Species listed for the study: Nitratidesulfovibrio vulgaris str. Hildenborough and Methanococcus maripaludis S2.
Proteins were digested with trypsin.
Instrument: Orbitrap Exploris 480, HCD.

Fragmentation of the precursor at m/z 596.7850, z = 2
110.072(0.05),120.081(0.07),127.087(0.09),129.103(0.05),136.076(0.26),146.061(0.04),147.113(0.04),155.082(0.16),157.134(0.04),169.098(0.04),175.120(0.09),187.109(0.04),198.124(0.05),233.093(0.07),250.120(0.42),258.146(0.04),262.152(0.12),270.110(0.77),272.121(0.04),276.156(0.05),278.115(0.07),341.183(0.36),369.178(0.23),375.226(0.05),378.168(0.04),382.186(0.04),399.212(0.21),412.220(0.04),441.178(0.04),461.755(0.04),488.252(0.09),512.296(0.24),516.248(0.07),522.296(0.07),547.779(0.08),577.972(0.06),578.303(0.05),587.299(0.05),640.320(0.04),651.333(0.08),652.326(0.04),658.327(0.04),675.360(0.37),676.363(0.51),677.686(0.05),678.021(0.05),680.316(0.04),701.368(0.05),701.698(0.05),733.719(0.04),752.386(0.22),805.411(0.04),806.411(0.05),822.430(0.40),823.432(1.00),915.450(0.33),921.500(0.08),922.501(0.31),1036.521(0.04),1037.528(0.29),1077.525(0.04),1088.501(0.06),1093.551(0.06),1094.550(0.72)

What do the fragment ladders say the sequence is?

A precursor at m/z 596.7850 with charge 2+ means a neutral mass of 1191.555 Da.

y ladder as read from the C-terminus, with water plus a proton (19.018) as the base:
y1 147.113: +128.095 = K
y2 276.156: +129.043 = E
y3 375.226: +99.070 = V
y4 522.296: +147.070 = F
y5 651.333: +129.037 = E
y6 752.386: +101.053 = T
y7 915.450: +163.064 = Y
From the end of the y ladder to the whole peptide (MH+): 277.11 = maybe N + Y; order not shown

Take a proton (1.007) as the start and read the b series from the N-terminus:
b2 278.115: +277.108 = maybe N + Y; order not shown
b3 441.178: +163.063 = Y

Putting the steps together: [277.108]YTEFVEK. This is not a full sequence.

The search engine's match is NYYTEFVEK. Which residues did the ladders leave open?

Gap 277.108 -> NY (277.106)
The whole peptide comes to 1191.545 Da, against 1191.555 measured.

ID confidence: high
What each peak is: F immonium 120.08, y1-H2O 129.10, Y immonium 136.08, y1 147.11, a2 250.12, y2-H2O 258.15, y2 276.16, b2 278.12, y3 375.23, b3 441.18, y4 522.30, y5 651.33, y6 752.39, y7 915.45